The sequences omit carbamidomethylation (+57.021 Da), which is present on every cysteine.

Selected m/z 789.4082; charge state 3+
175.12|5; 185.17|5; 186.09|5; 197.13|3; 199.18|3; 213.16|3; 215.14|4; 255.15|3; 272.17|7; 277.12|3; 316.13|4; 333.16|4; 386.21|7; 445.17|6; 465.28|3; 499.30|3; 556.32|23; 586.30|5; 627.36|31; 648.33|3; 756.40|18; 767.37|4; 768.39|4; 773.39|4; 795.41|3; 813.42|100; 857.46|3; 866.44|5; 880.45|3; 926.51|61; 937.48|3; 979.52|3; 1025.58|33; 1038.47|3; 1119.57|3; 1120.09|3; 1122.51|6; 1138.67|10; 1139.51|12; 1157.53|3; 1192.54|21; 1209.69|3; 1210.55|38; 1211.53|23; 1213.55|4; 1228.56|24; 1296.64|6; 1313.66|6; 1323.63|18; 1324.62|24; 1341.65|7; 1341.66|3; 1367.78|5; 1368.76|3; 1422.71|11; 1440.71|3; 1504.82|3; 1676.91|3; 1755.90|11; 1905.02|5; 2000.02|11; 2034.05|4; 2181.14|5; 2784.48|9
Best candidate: QGFELDATHGTAIVLGEAGINPR, confident, 99%
Modified residues: none; Formula: C103H164N30O34; Monoisotopic mass: 2365.2026 Da; Explained intensity: 81%; Bonds covered: 19 of 22; Observed mass: 2365.203 Da
Identified fragments: 175.12: y1, 185.17: int(IV-28), 186.09: b2, 213.16: int(IV), 255.15: y2-17, 272.17: y2, 277.12: int(FE), 316.13: b3-17, 333.16: b3, 386.21: y3, 445.17: b4-17, 499.30: y4, 556.32: y5, 627.36: y6, 756.40: y7, 768.39: b15-18^2, 795.41: y8-18, 813.42: y8, 926.51: y9, 1025.58: y10, 1038.47: b10-18, 1119.57: y22^2, 1138.67: y11, 1139.51: b11-18, 1157.53: b11, 1209.69: y12, 1210.55: b12-18, 1211.53: b12-17, 1228.56: b12, 1323.63: b13-18, 1324.62: b13-17, 1341.65: b13, 1367.78: y14, 1422.71: b14-18, 1440.71: b14, 1504.82: y15, 1676.91: y17, 1905.02: y19, 2034.05: y20, 2181.14: y21

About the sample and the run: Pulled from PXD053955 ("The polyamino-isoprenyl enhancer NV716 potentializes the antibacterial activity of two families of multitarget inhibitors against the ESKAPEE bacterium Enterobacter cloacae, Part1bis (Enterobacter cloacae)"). organism=Enterobacter cloacae. Sample conditions: strain: ATCC 23355; material: cell lysate; extract: streptavidin enrichment of click-labelled proteins. Peptides were produced with trypsin as the protease. MS instrument: Q Exactive Plus. Processing: isotope clusters collapsed and converted to charge 1; other peaks left as measured.